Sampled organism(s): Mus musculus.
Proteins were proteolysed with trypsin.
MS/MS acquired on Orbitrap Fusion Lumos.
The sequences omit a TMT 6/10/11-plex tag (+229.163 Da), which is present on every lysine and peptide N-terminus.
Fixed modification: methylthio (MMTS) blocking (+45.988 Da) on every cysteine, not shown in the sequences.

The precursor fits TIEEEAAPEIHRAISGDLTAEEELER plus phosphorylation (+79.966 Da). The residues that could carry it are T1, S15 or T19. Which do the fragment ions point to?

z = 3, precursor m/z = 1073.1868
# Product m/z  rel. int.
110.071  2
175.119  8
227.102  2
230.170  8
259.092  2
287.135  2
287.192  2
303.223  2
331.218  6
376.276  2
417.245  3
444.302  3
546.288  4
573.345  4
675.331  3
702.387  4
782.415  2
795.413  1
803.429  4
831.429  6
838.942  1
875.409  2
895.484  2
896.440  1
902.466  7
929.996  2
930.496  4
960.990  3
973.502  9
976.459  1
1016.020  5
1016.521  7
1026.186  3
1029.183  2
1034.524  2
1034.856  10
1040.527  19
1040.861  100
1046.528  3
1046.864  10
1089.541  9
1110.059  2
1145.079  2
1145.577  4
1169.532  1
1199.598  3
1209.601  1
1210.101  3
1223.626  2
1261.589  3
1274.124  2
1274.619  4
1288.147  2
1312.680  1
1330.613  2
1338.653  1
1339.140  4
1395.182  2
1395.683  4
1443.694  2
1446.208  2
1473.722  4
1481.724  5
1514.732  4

For y8 at 976.459, y9 at 1089.541 and y11 at 1261.589, S15 gives a match and placement on T19 gives none. Ion(s) b5 at 831.429, b6 at 902.466 and b7 at 973.502: match for S15, no match for T1. The modification is assigned to S15: TIEEEAAPEIHRAIS(ph)GDLTAEEELER.

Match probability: 99%
Interpreted peaks:
m/z 110.07: imm H
m/z 175.12: y1
m/z 227.10: int PE
m/z 230.17: tag ion
m/z 259.09: int EE
m/z 287.14: y2-NH3
m/z 303.22: a1
m/z 331.22: b1
m/z 417.25: y3
m/z 444.30: b2
m/z 546.29: y4
m/z 573.35: b3
m/z 675.33: y5
m/z 702.39: b4
m/z 803.43: b12²⁺
m/z 831.43: b5
m/z 838.94: b13²⁺
m/z 875.41: y7
m/z 895.48: b14²⁺
m/z 902.47: b6
m/z 930.00: b15-H3PO4²⁺
m/z 930.50: b15-H3PO4²⁺ iso1
m/z 960.99: y17-H3PO4²⁺
m/z 973.50: b7
m/z 976.46: y8
m/z 1016.02: b17-H3PO4²⁺
m/z 1016.52: b17-H3PO4²⁺ iso1
m/z 1040.53: p-H3PO4³⁺
m/z 1089.54: y9
m/z 1145.08: y21-H3PO4²⁺
m/z 1145.58: y21-H3PO4²⁺ iso1
m/z 1199.60: b9
m/z 1209.60: y22-H3PO4²⁺
m/z 1210.10: y22-H3PO4²⁺ iso1
m/z 1261.59: y11
m/z 1274.12: y23-H3PO4²⁺
m/z 1274.62: y23-H3PO4²⁺ iso1
m/z 1312.68: b10
m/z 1330.61: y12-H3PO4
m/z 1395.18: y25-H3PO4²⁺
m/z 1395.68: y25-H3PO4²⁺ iso1
m/z 1443.69: y13-H3PO4
m/z 1514.73: y14-H3PO4